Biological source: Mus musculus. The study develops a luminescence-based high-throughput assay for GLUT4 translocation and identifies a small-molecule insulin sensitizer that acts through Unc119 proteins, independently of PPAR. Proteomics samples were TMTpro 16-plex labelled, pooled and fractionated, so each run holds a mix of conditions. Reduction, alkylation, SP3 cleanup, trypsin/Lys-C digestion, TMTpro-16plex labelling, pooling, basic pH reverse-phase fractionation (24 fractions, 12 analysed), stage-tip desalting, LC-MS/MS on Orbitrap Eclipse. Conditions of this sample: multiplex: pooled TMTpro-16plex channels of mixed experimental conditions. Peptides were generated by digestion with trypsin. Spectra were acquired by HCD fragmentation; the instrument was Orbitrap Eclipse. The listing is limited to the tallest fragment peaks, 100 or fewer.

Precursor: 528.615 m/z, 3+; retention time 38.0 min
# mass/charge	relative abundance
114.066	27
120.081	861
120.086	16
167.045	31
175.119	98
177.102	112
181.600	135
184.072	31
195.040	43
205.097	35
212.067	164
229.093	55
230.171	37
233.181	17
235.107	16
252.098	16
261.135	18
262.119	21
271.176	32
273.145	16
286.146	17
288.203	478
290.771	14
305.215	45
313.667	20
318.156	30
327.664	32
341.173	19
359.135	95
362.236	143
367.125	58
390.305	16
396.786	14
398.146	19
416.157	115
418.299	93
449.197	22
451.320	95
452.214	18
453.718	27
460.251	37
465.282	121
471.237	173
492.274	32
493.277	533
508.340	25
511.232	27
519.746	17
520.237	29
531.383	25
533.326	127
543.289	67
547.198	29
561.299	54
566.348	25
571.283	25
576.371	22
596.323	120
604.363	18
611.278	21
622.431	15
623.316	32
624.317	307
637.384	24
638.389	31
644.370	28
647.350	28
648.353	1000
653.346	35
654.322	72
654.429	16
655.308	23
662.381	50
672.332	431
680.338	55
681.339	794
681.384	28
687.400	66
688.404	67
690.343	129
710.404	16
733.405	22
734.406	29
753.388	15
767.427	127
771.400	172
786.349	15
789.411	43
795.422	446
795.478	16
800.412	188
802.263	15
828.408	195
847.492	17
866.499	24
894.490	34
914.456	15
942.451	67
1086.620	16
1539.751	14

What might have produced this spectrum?
[+304.2071]-LDDFVETGDIR
Confidence: 99%

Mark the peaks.
immonium F	120.08
y1+	175.12
y2-NH3+	271.18
y2+	288.20
cleaved tag	305.22
a1+	390.31
b1+	418.30
y4+	460.25
b2+	533.33
y5-H2O+	543.29
y5+	561.30
b3+	648.35
y6-H2O+	672.33
y6+	690.34
a4+	767.43
y7-H2O+	771.40
y7+	789.41
b4+	795.42
a5+	866.50
b5+	894.49

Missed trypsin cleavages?
None present.